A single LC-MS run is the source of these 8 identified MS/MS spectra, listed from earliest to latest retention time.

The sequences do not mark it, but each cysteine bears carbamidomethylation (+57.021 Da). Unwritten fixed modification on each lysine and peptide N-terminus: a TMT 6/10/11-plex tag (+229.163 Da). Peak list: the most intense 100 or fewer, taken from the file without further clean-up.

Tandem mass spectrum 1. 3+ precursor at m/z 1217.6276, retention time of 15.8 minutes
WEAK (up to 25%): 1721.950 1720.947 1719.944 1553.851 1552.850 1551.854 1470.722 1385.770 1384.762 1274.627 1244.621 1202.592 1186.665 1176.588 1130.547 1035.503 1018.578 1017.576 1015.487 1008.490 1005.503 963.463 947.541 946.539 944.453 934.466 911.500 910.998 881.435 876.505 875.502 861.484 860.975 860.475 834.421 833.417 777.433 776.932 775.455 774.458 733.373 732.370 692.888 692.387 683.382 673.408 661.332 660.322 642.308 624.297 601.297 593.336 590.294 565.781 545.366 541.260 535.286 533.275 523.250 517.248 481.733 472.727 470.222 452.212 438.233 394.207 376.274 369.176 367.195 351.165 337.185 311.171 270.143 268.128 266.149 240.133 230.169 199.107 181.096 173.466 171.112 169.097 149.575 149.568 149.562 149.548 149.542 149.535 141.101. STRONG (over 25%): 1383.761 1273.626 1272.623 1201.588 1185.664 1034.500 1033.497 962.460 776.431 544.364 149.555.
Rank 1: STDGAATEAPAAPTSTTATPAPAPTPAAATTEPAK, high
Mods: only the fixed ones
Chemical formula: C151[13C]8H258N38[15N]2O57
Calculated monoisotopic mass: 3649.8729 Da
Source protein: PH domain-containing protein (CTHT_0043960, G0S8Z2)
Assigned peaks:
- y1, 376.27
- y3, 544.36
- y4, 673.41
- y5, 774.46
- y6, 875.50
- y7, 946.54
- y8, 1017.58
- y10, 1185.66
- y10²⁺, 593.34
- y12, 1383.76
- y12²⁺, 692.39
- y14, 1551.85
- y14²⁺, 776.43
- y16, 1719.94
- y16²⁺, 860.48
- y17²⁺, 911.00
- b3, 533.28
- b4, 590.29
- b5, 661.33
- b6, 732.37
- b7, 833.42
- b8, 962.46
- b9, 1033.50
- b10, 1130.55
- b11, 1201.59
- b12, 1272.62
- b14, 1470.72
- y12-H2O²⁺, 683.38
- b8-H2O, 944.45
- b9-H2O, 1015.49
- a8, 934.47
- a9, 1005.50
- a12, 1244.62
- int. AP-CO, 141.10
- int. AP, 169.10
- int. PT-CO, 171.11
- int. PT-H2O, 181.10
- int. PT, 199.11
- int. APA, 240.13
- int. PAP, 266.15
- int. APT, 270.14
- int. APAA, 311.17
- int. PAAP, 337.19
- int. TPAP, 367.20
- int. EAPA, 369.18
- int. PAAPT, 438.23
- int. PAPAPT, 535.29
- whole tag, 230.17
- y3 M+1, 545.37
- y12²⁺ M+1, 692.89
- b6 M+1, 733.37
- y5 M+1, 775.46
- y14²⁺ M+1, 776.93
- y14²⁺ M+2, 777.43
- b7 M+1, 834.42
- y16²⁺ M+1, 860.98
- y16²⁺ M+2, 861.48
- y6 M+1, 876.51
- y17²⁺ M+1, 911.50
- y7 M+1, 947.54
- b8 M+1, 963.46
- y8 M+1, 1018.58
- b9 M+1, 1034.50
- b9 M+2, 1035.50
- y10 M+1, 1186.67
- b11 M+1, 1202.59
- b12 M+1, 1273.63
- b12 M+2, 1274.63
- y12 M+1, 1384.76
- y12 M+2, 1385.77
- y14 M+1, 1552.85
- y14 M+2, 1553.85
- y16 M+1, 1720.95
- y16 M+2, 1721.95

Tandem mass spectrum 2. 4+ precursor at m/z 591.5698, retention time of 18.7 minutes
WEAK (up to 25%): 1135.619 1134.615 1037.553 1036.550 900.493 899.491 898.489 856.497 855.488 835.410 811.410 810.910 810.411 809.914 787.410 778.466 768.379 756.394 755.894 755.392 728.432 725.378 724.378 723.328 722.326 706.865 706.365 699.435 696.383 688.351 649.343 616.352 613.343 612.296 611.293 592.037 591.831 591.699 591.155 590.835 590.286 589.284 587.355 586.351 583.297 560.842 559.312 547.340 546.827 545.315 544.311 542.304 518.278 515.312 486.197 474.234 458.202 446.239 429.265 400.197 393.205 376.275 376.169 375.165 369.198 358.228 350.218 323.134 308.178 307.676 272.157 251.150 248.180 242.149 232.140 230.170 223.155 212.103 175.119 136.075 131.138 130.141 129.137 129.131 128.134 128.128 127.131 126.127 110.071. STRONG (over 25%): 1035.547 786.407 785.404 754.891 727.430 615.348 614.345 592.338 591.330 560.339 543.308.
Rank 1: GAANALQPNYVHLPVGYHGR, high
Mods: only the fixed ones
Chemical formula: C104[13C]4H164N31[15N]O28
Calculated monoisotopic mass: 2362.2497 Da
Source protein: Fumarylacetoacetase (CTHT_0044780, G0S971)
Assigned peaks:
- y1, 175.12
- y2, 232.14
- y3, 369.20
- y5, 589.28
- y6, 688.35
- y7, 785.40
- y7²⁺, 393.21
- y8, 898.49
- y9, 1035.55
- y9²⁺, 518.28
- y10, 1134.62
- y11²⁺, 649.34
- y12²⁺, 706.37
- y13²⁺, 754.89
- b2, 358.23
- b3, 429.27
- b4, 543.31
- b5, 614.35
- b6, 727.43
- b7, 855.49
- y7-NH3, 768.38
- y14-NH3²⁺, 810.41
- b12-H2O²⁺, 724.38
- a4, 515.31
- a5, 586.35
- a6, 699.44
- int. PN, 212.10
- int. HL-CO, 223.16
- int. LQ, 242.15
- int. HL, 251.15
- int. VHL, 350.22
- int. PNY, 375.17
- int. YVH, 400.20
- int. PNYV, 474.23
- int. PNYVH, 611.29
- imm H, 110.07
- imm Y, 136.08
- whole tag, 230.17
- reporter ion, 126.13
- reporter ion, 127.13
- reporter ion, 128.13
- reporter ion, 128.13
- reporter ion, 129.13
- reporter ion, 129.14
- reporter ion, 130.14
- reporter ion, 131.14
- int. PNY M+1, 376.17
- b4 M+1, 544.31
- b4 M+2, 545.32
- a5 M+1, 587.36
- y5 M+1, 590.29
- int. PNYVH M+1, 612.30
- b5 M+1, 615.35
- b5 M+2, 616.35
- y12²⁺ M+1, 706.87
- b6 M+1, 728.43
- y13²⁺ M+1, 755.39
- y13²⁺ M+2, 755.89
- y13²⁺ M+3, 756.39
- y7 M+1, 786.41
- y7 M+2, 787.41
- y14-NH3²⁺ M+1, 810.91
- y14-NH3²⁺ M+2, 811.41
- b7 M+1, 856.50
- y8 M+1, 899.49
- y8 M+2, 900.49
- y9 M+1, 1036.55
- y9 M+2, 1037.55
- y10 M+1, 1135.62

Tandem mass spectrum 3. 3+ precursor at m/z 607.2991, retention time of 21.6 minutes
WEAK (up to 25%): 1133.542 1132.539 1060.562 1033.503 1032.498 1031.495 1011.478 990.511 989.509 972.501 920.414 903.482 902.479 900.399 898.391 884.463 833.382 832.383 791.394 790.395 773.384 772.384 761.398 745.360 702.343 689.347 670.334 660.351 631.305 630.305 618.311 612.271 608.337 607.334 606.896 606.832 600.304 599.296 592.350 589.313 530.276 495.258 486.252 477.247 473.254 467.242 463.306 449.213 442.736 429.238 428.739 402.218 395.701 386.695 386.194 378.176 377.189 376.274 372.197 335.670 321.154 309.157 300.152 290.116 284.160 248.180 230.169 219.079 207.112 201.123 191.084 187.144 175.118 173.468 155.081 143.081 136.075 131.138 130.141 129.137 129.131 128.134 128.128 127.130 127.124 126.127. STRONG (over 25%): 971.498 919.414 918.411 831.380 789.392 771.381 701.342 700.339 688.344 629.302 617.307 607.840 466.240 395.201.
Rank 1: DGAGSATLSMAYAGYR, high
Mods: only the fixed ones
Chemical formula: C75[13C]4H123N20[15N]O26S
Calculated monoisotopic mass: 1818.8773 Da
Source protein: Malate dehydrogenase (CTHT_0070260, G0SHJ7)
Assigned peaks:
- y1, 175.12
- y3, 395.20
- y4, 466.24
- y5, 629.30
- y6, 700.34
- y7, 831.38
- y8, 918.41
- y9, 1031.50
- y10, 1132.54
- b2, 402.22
- b3, 473.25
- b4, 530.28
- b5, 617.31
- b6, 688.34
- b7, 789.39
- b8, 902.48
- b9, 989.51
- y2-NH3, 321.15
- y3-H2O, 377.19
- y3-NH3, 378.18
- y4-NH3, 449.21
- y5-NH3, 612.27
- y8-H2O, 900.40
- b5-H2O, 599.30
- b6-H2O, 670.33
- b7-H2O, 771.38
- b8-H2O, 884.46
- b9-H2O, 971.50
- a5, 589.31
- a6, 660.35
- a7, 761.40
- int. SM-CO, 191.08
- int. LS, 201.12
- int. SM, 219.08
- int. SMA, 290.12
- imm Y, 136.08
- whole tag, 230.17
- reporter ion, 126.13
- reporter ion, 127.12
- reporter ion, 127.13
- reporter ion, 128.13
- reporter ion, 128.13
- reporter ion, 129.13
- reporter ion, 129.14
- reporter ion, 130.14
- reporter ion, 131.14
- y4 M+1, 467.24
- b5-H2O M+1, 600.30
- b5 M+1, 618.31
- y5 M+1, 630.31
- y5 M+2, 631.31
- b6 M+1, 689.35
- y6 M+1, 701.34
- y6 M+2, 702.34
- b7-H2O M+1, 772.38
- b7-H2O M+2, 773.38
- b7 M+1, 790.40
- b7 M+2, 791.39
- y7 M+1, 832.38
- y7 M+2, 833.38
- b8 M+1, 903.48
- y8 M+1, 919.41
- y8 M+2, 920.41
- b9-H2O M+1, 972.50
- b9 M+1, 990.51
- y9 M+1, 1032.50
- y9 M+2, 1033.50
- y10 M+1, 1133.54

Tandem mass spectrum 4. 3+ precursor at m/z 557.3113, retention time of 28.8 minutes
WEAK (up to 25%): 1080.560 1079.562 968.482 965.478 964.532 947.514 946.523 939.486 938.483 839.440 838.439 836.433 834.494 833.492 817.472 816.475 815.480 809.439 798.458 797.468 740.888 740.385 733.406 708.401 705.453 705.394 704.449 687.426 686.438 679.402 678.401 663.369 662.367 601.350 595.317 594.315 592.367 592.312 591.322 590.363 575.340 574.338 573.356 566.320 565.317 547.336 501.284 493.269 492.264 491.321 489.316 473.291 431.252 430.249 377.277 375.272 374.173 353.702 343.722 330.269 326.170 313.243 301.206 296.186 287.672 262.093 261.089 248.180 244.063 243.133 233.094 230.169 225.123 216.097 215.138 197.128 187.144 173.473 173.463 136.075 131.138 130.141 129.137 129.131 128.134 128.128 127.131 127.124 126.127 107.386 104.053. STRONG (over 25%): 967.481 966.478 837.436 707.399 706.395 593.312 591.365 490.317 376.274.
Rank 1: AEYIMELTNK, high
Mods: only the fixed ones
Chemical formula: C69[13C]8H126N14[15N]2O22S
Calculated monoisotopic mass: 1668.9162 Da
Source protein: UTP--glucose-1-phosphate uridylyltransferase (CTHT_0053750, G0SBJ0)
Assigned peaks:
- y1, 376.27
- y2, 490.32
- y3, 591.37
- y3²⁺, 296.19
- y4, 704.45
- y5, 833.49
- y6, 964.53
- b1, 301.21
- b2, 430.25
- b3, 593.31
- b4, 706.40
- b5, 837.44
- b6, 966.48
- b7, 1079.56
- y2-NH3, 473.29
- y3-H2O, 573.36
- y3-NH3, 574.34
- y3-NH3²⁺, 287.67
- y4-H2O, 686.44
- y4-NH3, 687.43
- y4-H2O²⁺, 343.72
- y5-H2O, 815.48
- y6-H2O, 946.52
- a3, 565.32
- a4, 678.40
- a5, 809.44
- a6, 938.48
- int. LT-CO, 187.14
- int. LT-H2O, 197.13
- int. LT, 215.14
- int. TN, 216.10
- int. EL-H2O, 225.12
- int. ME-CO, 233.09
- int. EL, 243.13
- int. ME, 261.09
- int. IME, 374.17
- imm M, 104.05
- imm Y, 136.08
- whole tag, 230.17
- reporter ion, 126.13
- reporter ion, 127.12
- reporter ion, 127.13
- reporter ion, 128.13
- reporter ion, 128.13
- reporter ion, 129.13
- reporter ion, 129.14
- reporter ion, 130.14
- reporter ion, 131.14
- int. ME M+1, 262.09
- y1 M+1, 377.28
- b2 M+1, 431.25
- y2 M+1, 491.32
- a3 M+1, 566.32
- y3-NH3 M+1, 575.34
- y3 M+1, 592.37
- b3 M+1, 594.32
- b3 M+2, 595.32
- a4 M+1, 679.40
- y4 M+1, 705.45
- b4 M+1, 707.40
- b4 M+2, 708.40
- y5 M+1, 834.49
- b5 M+1, 838.44
- b5 M+2, 839.44
- a6 M+1, 939.49
- b6 M+1, 967.48
- b6 M+2, 968.48
- b7 M+1, 1080.56

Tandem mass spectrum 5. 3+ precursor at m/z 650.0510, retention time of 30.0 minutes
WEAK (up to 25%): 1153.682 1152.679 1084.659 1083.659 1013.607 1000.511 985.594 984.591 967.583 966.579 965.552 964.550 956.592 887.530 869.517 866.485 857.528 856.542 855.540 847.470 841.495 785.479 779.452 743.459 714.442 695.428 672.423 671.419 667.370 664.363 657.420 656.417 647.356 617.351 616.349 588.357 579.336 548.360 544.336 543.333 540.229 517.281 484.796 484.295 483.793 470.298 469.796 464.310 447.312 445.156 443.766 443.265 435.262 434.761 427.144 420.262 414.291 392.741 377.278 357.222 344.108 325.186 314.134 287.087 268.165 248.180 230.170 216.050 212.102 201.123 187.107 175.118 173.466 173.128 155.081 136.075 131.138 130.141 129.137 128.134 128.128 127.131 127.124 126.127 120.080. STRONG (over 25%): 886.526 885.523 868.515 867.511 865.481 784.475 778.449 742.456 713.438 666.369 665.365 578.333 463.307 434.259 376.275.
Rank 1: AIELGATVVSLSDSK, high
Mods: only the fixed ones
Chemical formula: C80[13C]8H152N18[15N]2O28
Calculated monoisotopic mass: 1947.1294 Da
Source protein: Glutamate dehydrogenase (CTHT_0027970, G0S7F6)
Assigned peaks:
- y1, 376.28
- y2, 463.31
- y3, 578.33
- y4, 665.37
- y5, 778.45
- y6, 865.48
- y7, 964.55
- b2, 414.29
- b3, 543.33
- b4, 656.42
- b5, 713.44
- b6, 784.48
- b7, 885.52
- b8, 984.59
- b9, 1083.66
- y4-H2O, 647.36
- y6-H2O, 847.47
- b5-H2O, 695.43
- b7-H2O, 867.51
- b8-H2O, 966.58
- b10-H2O, 1152.68
- a7, 857.53
- a8, 956.59
- int. TV-CO, 173.13
- int. VS, 187.11
- int. TV, 201.12
- whole tag, 230.17
- reporter ion, 126.13
- reporter ion, 127.12
- reporter ion, 127.13
- reporter ion, 128.13
- reporter ion, 128.13
- reporter ion, 129.14
- reporter ion, 130.14
- reporter ion, 131.14
- y1 M+1, 377.28
- y2 M+1, 464.31
- b3 M+1, 544.34
- y3 M+1, 579.34
- b4 M+1, 657.42
- y4 M+1, 666.37
- y4 M+2, 667.37
- b5 M+1, 714.44
- y5 M+1, 779.45
- b6 M+1, 785.48
- y6 M+1, 866.49
- b7-H2O M+1, 868.52
- b7-H2O M+2, 869.52
- b7 M+1, 886.53
- b7 M+2, 887.53
- y7 M+1, 965.55
- b8-H2O M+1, 967.58
- b8 M+1, 985.59
- b9 M+1, 1084.66
- b10-H2O M+1, 1153.68

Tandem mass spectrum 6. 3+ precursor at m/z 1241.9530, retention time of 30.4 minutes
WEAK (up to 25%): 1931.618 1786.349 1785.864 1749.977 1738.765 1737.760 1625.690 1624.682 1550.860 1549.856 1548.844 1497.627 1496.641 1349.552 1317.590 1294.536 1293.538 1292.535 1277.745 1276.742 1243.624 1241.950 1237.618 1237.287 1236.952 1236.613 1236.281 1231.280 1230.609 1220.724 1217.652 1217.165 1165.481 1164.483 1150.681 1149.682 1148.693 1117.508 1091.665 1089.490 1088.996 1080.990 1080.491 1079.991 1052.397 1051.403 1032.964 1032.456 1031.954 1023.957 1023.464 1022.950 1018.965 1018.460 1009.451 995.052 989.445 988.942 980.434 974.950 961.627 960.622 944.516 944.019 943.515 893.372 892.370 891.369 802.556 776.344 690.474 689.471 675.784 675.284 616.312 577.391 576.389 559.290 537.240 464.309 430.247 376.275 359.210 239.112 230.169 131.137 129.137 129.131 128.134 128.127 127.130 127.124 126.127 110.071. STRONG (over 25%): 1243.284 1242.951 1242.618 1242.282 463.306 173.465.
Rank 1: EAEGCDCLQGFQITHSLGGGTGAGMGTLLISK, high
Mods: only the fixed ones
Chemical formula: C152[13C]8H261N41[15N]2O52S3
Calculated monoisotopic mass: 3722.8472 Da
Source protein: Tubulin beta chain (CTHT_0041050, G0SA54)
Assigned peaks:
- y1, 376.28
- y2, 463.31
- y3, 576.39
- y4, 689.47
- y5, 802.56
- y7, 960.62
- y8, 1091.67
- y9, 1148.69
- y11, 1276.74
- y15, 1548.84
- y18²⁺, 943.52
- b1, 359.21
- b2, 430.25
- b3, 559.29
- b4, 616.31
- b5, 776.34
- b6, 891.37
- b7, 1051.40
- b8, 1164.48
- b9, 1292.54
- b10, 1349.55
- b11, 1496.64
- b12, 1624.68
- b13, 1737.76
- b16²⁺, 1031.95
- b16-H2O²⁺, 1022.95
- b17-NH3²⁺, 1079.99
- precursor-NH3³⁺, 1236.28
- precursor³⁺, 1241.95
- int. TH, 239.11
- imm H, 110.07
- whole tag, 230.17
- reporter ion, 126.13
- reporter ion, 127.12
- reporter ion, 127.13
- reporter ion, 128.13
- reporter ion, 128.13
- reporter ion, 129.13
- reporter ion, 129.14
- reporter ion, 131.14
- y2 M+1, 464.31
- y3 M+1, 577.39
- y4 M+1, 690.47
- b6 M+1, 892.37
- b6 M+2, 893.37
- y7 M+1, 961.63
- b16²⁺ M+1, 1032.46
- b16²⁺ M+2, 1032.96
- b7 M+1, 1052.40
- b17-NH3²⁺ M+1, 1080.49
- b17-NH3²⁺ M+2, 1080.99
- b8 M+1, 1165.48
- precursor-NH3³⁺ M+1, 1236.61
- precursor-NH3³⁺ M+2, 1236.95
- precursor-NH3³⁺ M+3, 1237.29
- y11 M+1, 1277.75
- b9 M+1, 1293.54
- b9 M+2, 1294.54
- y15 M+1, 1549.86
- y15 M+2, 1550.86
- b12 M+1, 1625.69
- b13 M+1, 1738.77

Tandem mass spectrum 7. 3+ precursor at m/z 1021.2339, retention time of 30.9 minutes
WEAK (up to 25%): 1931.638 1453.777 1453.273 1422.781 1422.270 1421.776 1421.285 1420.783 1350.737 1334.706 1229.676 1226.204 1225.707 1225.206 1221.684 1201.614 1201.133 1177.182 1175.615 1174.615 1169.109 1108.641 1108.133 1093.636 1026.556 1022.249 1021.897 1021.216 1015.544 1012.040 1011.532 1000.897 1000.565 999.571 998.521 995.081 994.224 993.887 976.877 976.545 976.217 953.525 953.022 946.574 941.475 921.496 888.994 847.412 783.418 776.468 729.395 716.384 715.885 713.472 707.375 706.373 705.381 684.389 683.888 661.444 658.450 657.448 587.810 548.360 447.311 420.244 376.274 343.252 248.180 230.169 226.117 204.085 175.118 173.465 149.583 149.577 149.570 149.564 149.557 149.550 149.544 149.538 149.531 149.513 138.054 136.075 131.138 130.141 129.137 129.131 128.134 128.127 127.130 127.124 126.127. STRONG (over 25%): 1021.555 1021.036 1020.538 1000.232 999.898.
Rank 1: M[+15.9949]NLGGEPEKPALEQFGIDLTAK, high
Mods: oxidation on M1
Chemical formula: C128[13C]12H228N29[15N]3O41S
Calculated monoisotopic mass: 3060.6774 Da
Source protein: Putative heat shock protein (CTHT_0058070, G0SCQ6)
Assigned peaks:
- y1, 376.27
- y2, 447.31
- y3, 548.36
- y4, 661.44
- y5, 776.47
- y7, 946.57
- y8, 1093.64
- y9, 1221.68
- y10, 1350.74
- y14²⁺, 995.08
- y16²⁺, 1108.13
- y19²⁺, 1229.68
- b6, 847.41
- b9²⁺, 715.89
- b18²⁺, 1201.13
- b6-CH4SO, 783.42
- b21-H2O²⁺, 1334.71
- precursor-CH4SO³⁺, 999.90
- precursor-NH3³⁺, 1015.54
- whole tag, 230.17
- reporter ion, 126.13
- reporter ion, 127.12
- reporter ion, 127.13
- reporter ion, 128.13
- reporter ion, 128.13
- reporter ion, 129.13
- reporter ion, 129.14
- reporter ion, 130.14
- reporter ion, 131.14
- b9²⁺ M+1, 716.38
- precursor-CH4SO³⁺ M+1, 1000.23
- precursor-CH4SO³⁺ M+2, 1000.57
- precursor-CH4SO³⁺ M+3, 1000.90
- y16²⁺ M+1, 1108.64

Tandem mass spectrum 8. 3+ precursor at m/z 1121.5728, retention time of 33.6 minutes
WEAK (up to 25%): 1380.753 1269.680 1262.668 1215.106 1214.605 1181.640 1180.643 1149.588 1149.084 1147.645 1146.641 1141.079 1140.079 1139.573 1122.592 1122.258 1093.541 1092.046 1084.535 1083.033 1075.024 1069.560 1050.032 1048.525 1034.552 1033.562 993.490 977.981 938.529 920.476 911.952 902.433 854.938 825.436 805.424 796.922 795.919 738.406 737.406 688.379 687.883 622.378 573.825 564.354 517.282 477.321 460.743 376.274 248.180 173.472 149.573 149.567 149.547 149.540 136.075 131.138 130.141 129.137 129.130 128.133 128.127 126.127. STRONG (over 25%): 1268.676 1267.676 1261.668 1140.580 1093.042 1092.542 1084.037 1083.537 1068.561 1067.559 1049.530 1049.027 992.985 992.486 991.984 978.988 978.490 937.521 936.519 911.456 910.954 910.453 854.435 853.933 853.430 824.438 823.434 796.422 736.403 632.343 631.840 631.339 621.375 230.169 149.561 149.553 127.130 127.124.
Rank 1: RNEYQLIDITDDNYLSLMLSDGSTK, high
Mods: only the fixed ones
Chemical formula: C140[13C]8H238N34[15N]2O50S
Calculated monoisotopic mass: 3361.7117 Da
Source protein: Eukaryotic translation initiation factor 5A (CTHT_0029800, G0S8G5)
Assigned peaks:
- y1, 376.27
- y2, 477.32
- y3, 564.35
- y4, 621.38
- y5, 736.40
- y6, 823.43
- y7, 936.52
- y8, 1067.56
- y9, 1180.64
- y10, 1267.68
- y11, 1380.75
- b5, 920.48
- b5²⁺, 460.74
- b6, 1033.56
- b6²⁺, 517.28
- b7, 1146.64
- b7²⁺, 573.83
- b8, 1261.67
- b8²⁺, 631.34
- b9²⁺, 687.88
- b11²⁺, 795.92
- b12²⁺, 853.43
- b13²⁺, 910.45
- b14²⁺, 991.98
- b15²⁺, 1048.53
- b16²⁺, 1092.05
- y6-H2O, 805.42
- b16-H2O²⁺, 1083.03
- b16-NH3²⁺, 1083.54
- b17-H2O²⁺, 1139.57
- b17-NH3²⁺, 1140.08
- imm Y, 136.08
- whole tag, 230.17
- reporter ion, 126.13
- reporter ion, 127.12
- reporter ion, 127.13
- reporter ion, 128.13
- reporter ion, 128.13
- reporter ion, 129.13
- reporter ion, 129.14
- reporter ion, 130.14
- reporter ion, 131.14
- y4 M+1, 622.38
- b8²⁺ M+1, 631.84
- b8²⁺ M+2, 632.34
- b9²⁺ M+1, 688.38
- y5 M+1, 737.41
- y5 M+2, 738.41
- b11²⁺ M+1, 796.42
- b11²⁺ M+2, 796.92
- y6 M+1, 824.44
- y6 M+2, 825.44
- b12²⁺ M+1, 853.93
- b12²⁺ M+2, 854.44
- b12²⁺ M+3, 854.94
- b13²⁺ M+1, 910.95
- b13²⁺ M+2, 911.46
- b13²⁺ M+3, 911.95
- y7 M+1, 937.52
- y7 M+2, 938.53
- b14²⁺ M+1, 992.49
- b14²⁺ M+2, 992.99
- b14²⁺ M+3, 993.49
- b15²⁺ M+1, 1049.03
- b15²⁺ M+2, 1049.53
- b15²⁺ M+3, 1050.03
- y8 M+1, 1068.56
- y8 M+2, 1069.56
- b16-NH3²⁺ M+1, 1084.04
- b16-NH3²⁺ M+2, 1084.54
- b16²⁺ M+1, 1092.54
- b16²⁺ M+2, 1093.04
- b16²⁺ M+3, 1093.54
- b17-NH3²⁺ M+1, 1140.58
- b17-NH3²⁺ M+2, 1141.08
- b7 M+1, 1147.65
- y9 M+1, 1181.64
- b8 M+1, 1262.67
- y10 M+1, 1268.68
- y10 M+2, 1269.68

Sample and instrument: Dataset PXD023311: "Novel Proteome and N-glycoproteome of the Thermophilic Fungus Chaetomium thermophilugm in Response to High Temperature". Sample organism: Thermochaetoides thermophila. Experimental condition: strain: CGMCC 3.17990; material: mycelium; medium: CCM medium; time: 3 days growth; temperature: 30, 50 and 55 °C mixed in one TMT set; fraction: 8. Peptides were generated by digestion with trypsin. Acquisition details: instrument Q Exactive Plus, fragmentation HCD.